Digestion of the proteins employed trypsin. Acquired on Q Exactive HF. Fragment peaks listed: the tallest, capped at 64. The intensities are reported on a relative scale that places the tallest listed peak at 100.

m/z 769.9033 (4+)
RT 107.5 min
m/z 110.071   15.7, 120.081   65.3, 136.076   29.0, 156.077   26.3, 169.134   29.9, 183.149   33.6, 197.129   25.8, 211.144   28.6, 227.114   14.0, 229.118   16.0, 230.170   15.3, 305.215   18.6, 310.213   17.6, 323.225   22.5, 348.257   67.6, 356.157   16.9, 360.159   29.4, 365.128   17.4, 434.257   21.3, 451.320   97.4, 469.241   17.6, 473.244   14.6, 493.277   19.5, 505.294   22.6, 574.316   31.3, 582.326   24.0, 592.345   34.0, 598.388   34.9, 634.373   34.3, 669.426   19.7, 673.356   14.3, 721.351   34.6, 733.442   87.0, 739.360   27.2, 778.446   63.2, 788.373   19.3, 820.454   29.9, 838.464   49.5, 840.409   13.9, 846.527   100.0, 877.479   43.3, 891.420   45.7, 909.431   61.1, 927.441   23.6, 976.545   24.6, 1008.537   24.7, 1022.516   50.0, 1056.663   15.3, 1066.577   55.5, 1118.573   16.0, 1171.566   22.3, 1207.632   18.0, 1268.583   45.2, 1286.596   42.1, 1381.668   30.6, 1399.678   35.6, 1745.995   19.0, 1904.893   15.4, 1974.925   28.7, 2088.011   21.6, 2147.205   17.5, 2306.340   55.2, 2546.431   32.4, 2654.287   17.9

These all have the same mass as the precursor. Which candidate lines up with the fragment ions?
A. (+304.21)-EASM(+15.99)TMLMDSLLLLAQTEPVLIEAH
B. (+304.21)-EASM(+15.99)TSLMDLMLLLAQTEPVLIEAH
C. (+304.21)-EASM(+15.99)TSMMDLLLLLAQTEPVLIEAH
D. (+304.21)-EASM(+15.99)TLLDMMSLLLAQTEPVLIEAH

(+304.21)-EASM(+15.99)TSLMDLMLLLAQTEPVLIEAH, listed as B. For the b and y ions, the match counts are 12 for A, 16 for B, 13 for C and 13 for D.

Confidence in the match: 99%
Ions assigned:
110.071,imm(H)
156.077,y1
227.114,y2
305.215,cleaved tag
310.213,internal PVL
356.157,y3
360.159,internal LMD
434.257,b1
469.241,y4
473.244,internal LMDL
505.294,b2
574.316,b3-H2O
582.326,y5
721.351,b4-H2O
739.360,b4
778.446,y7
840.409,b5
909.431,b6-H2O
927.441,b6
1008.537,y9
1022.516,b7-H2O
1066.577,y19-H2O++
1171.566,b8
1207.632,y11
1268.583,b9-H2O
1286.596,b9
1381.668,b10-H2O
1399.678,b10